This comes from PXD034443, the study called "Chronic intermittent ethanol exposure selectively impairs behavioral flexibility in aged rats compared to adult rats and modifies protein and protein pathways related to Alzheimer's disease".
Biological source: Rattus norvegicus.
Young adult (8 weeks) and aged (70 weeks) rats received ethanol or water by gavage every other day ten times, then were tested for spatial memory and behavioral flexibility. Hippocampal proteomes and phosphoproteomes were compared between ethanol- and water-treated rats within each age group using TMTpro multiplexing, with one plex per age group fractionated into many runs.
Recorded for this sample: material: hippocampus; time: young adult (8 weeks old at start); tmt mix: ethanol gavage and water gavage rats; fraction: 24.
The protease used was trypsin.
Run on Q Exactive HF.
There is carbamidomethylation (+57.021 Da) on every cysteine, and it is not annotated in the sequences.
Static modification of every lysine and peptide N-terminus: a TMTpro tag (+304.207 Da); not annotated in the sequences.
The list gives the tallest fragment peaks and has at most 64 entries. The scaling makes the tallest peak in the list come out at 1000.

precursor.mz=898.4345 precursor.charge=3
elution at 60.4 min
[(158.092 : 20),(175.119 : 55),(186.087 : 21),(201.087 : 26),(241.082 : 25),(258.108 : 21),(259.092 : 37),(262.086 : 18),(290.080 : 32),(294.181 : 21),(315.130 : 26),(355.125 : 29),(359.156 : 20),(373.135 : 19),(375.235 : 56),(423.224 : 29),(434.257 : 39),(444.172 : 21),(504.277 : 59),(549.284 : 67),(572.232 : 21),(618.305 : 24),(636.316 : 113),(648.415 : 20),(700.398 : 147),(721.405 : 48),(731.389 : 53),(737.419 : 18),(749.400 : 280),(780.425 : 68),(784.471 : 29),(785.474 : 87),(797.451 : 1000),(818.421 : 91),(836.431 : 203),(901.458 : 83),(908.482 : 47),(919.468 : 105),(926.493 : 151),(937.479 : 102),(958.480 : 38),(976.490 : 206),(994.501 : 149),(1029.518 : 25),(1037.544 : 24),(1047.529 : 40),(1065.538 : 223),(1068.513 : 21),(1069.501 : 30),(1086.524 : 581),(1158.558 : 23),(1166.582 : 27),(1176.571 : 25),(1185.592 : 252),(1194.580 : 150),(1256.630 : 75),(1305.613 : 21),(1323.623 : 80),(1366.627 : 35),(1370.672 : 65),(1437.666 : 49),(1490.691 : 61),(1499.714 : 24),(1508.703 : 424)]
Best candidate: EDSLSTGAEENAVCEPPVETVR [99%]
Molecular formula: C105[13C]7H182N28[15N]2O44S
Theoretical neutral mass: 2692.2822 Da
Precursor error: -0.2 ppm
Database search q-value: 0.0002
Protein match: Breast carcinoma-amplified sequence 1 homolog (Bcas1, Q3ZB98)
Residues: 384-405
Ions assigned:
m/z 175.119: y1
m/z 375.235: y3
m/z 504.277: y4
m/z 700.398: y6
m/z 797.451: y7
m/z 926.493: y8
m/z 1086.524: y9
m/z 1185.592: y10
m/z 1256.630: y11
m/z 1370.672: y12
m/z 1499.714: y13
m/z 434.257: b1
m/z 549.284: b2
m/z 636.316: b3
m/z 749.400: b4
m/z 836.431: b5
m/z 937.479: b6
m/z 994.501: b7
m/z 1065.538: b8
m/z 1194.580: b9
m/z 1323.623: b10
m/z 1437.666: b11
m/z 1508.703: b12
m/z 158.092: y1-NH3
m/z 780.425: y7-NH3
m/z 908.482: y8-H2O
m/z 1068.513: y9-H2O
m/z 1069.501: y9-NH3
m/z 618.305: b3-H2O
m/z 731.389: b4-H2O
m/z 818.421: b5-H2O
m/z 919.468: b6-H2O
m/z 976.490: b7-H2O
m/z 1047.529: b8-H2O
m/z 1176.571: b9-H2O
m/z 1305.613: b10-H2O
m/z 1490.691: b12-H2O
m/z 721.405: a4
m/z 1037.544: a8
m/z 1166.582: a9
m/z 186.087: int(NA)
m/z 201.087: int(AE)
m/z 241.082: int(EE-H2O)
m/z 258.108: int(GAE)
m/z 259.092: int(EE)
m/z 262.086: int(CE-CO)
m/z 290.080: int(CE)
m/z 294.181: int(PPV)
m/z 315.130: int(ENA)
m/z 355.125: int(EEN-H2O)
m/z 359.156: int(TGAE)
m/z 373.135: int(EEN)
m/z 423.224: int(EPPV)
m/z 444.172: int(AEEN)